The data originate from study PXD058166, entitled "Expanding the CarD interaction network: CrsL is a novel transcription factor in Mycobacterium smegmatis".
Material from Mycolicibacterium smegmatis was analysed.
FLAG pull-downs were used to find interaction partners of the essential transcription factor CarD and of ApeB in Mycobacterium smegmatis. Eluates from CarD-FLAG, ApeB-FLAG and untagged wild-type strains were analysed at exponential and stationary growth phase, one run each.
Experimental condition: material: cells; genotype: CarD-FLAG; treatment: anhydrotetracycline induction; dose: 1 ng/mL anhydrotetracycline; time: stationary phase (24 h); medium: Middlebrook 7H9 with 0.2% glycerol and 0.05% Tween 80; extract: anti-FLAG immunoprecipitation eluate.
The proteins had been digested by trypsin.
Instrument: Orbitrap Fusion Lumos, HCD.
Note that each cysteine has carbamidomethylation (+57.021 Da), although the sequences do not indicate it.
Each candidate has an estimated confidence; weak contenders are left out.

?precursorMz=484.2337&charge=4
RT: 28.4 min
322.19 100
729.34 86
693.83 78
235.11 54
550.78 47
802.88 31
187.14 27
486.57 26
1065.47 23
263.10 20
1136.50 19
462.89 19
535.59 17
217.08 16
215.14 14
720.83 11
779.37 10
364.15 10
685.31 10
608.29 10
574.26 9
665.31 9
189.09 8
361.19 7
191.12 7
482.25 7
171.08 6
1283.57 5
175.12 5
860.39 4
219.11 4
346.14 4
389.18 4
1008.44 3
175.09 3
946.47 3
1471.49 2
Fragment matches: [(175.12, "y1 +R"), (322.19, "y2 +F"), (219.11, "y3^2 +D"), (361.19, "y6^2 +AGR"), (482.25, "y8^2 +LE"), (550.78, "y9^2 +H"), (608.29, "y10^2 +D"), (665.31, "y11^2 +N"), (693.83, "y12^2 +G"), (462.89, "y12^3"), (729.34, "y13^2 +A"), (486.57, "y13^3"), (802.88, "y14^2 +F"), (535.59, "y14^3"), (860.39, "y15^2 +D"), (215.14, "b2 +IT"), (946.47, "y8-NH3"), (685.31, "y12-NH3^2"), (720.83, "y13-NH3^2"), (187.14, "a2"), (189.09, "internal TD-CO"), (217.08, "internal TD"), (235.11, "internal DF-CO"), (263.10, "internal DF"), (346.14, "internal TDF-H2O"), (364.15, "internal TDF")]
Candidates:
- ITDFAGNDHLEAGRDFR - high
Modified residues: none; Chemical formula: C83H124N26O28; Mass error: -1.1 ppm; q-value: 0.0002; Species: Mycolicibacterium smegmatis; Precursor neutral mass: 1932.906 Da